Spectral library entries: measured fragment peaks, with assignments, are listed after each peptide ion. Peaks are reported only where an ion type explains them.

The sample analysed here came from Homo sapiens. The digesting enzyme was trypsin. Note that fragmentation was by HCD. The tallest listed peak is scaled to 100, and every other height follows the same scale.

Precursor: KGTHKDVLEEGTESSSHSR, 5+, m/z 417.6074
110.072 36 immonium H
131.082 14 int GT-CO
141.066 18 int GT-H2O
158.093 5 y1-NH3
159.077 8 int GT
169.098 5 b2-NH3
175.120 41 y1
187.109 33 int DV-CO
200.109 8 y3 2+
203.104 20 int TE-CO
213.088 13 int TE-H2O
215.105 7 int DV
215.141 15 int LE-CO
225.099 7 int SH
231.098 12 int TE
243.135 13 int LE
243.625 4 y4 2+
262.153 80 y2
266.164 6 int HK
330.658 14 y6 2+
381.189 5 int HKD
386.175 20 y7-H2O 2+
399.211 42 y3
407.210 5 b4-NH3
424.231 31 b4
465.212 14 y9-H2O 2+
468.237 8 y4-H2O
474.219 4 y9 2+
486.245 60 y4
555.271 6 y5-H2O
573.278 51 y5
642.296 7 y6-H2O
649.339 5 b6-H2O
660.310 100 y6
766.423 4 b7
771.345 8 y7-H2O
789.354 19 y7
P(correct): 0.99

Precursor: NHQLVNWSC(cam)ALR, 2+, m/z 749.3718
101.071 12 immonium Q
110.072 26 immonium H
175.119 38 y1
185.165 20 int LV-CO
213.160 13 int LV
224.114 8 a2
235.083 39 b2-NH3
252.109 100 b2
288.202 8 y2
363.141 20 b3-NH3
380.167 34 b3
476.225 9 b4-NH3
493.251 16 b4
575.294 7 b5-NH3
592.319 8 b5
606.303 14 y5
692.349 16 y11 2+
792.382 11 y6
906.425 35 y7
1005.492 38 y8
1118.576 54 y9
1229.609 9 y10-NH3
1246.636 42 y10
P(correct): 0.99

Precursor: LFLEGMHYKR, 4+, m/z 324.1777
110.072 27 immonium H
120.082 100 immonium F
136.076 2 immonium Y
175.120 34 y1
187.073 2 int EG
215.140 8 int LE-CO
233.166 68 a2
243.136 2 int LE
261.162 52 b2
269.109 4 int MH
273.137 4 int HY-CO
286.190 2 y2-NH3
300.158 2 int LEG
301.132 6 int HY
302.174 72 y4 2+
303.216 20 y2
326.130 6 int GMH
367.694 12 y5 2+
374.245 5 b3
396.206 55 y6 2+
449.254 4 y3-NH3
451.722 73 y7-H2O 2+
460.727 22 y7 2+
466.281 59 y3
508.264 4 y8-H2O 2+
517.269 14 y8 2+
586.313 5 y4-NH3
603.340 33 y4
734.381 4 y5
791.398 10 y6
P(correct): 0.99

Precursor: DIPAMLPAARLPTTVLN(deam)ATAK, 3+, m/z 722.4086
129.103 5 y1-H2O
130.087 4 y1-NH3
147.114 6 y1
201.125 46 a2
218.152 6 y2
229.119 4 b2
282.183 6 int IPA
300.139 62 int PAM
319.200 8 y3
390.237 20 y4
396.240 4 int PAAR
413.223 14 int IPAM
505.263 5 y5
618.349 8 y6
753.948 4 y15-H2O 2+
762.945 85 y15 2+
763.447 100 y15 2+ M+1
819.491 8 y16 2+
885.004 25 y17 2+
920.525 5 y18 2+
P(correct): 0.99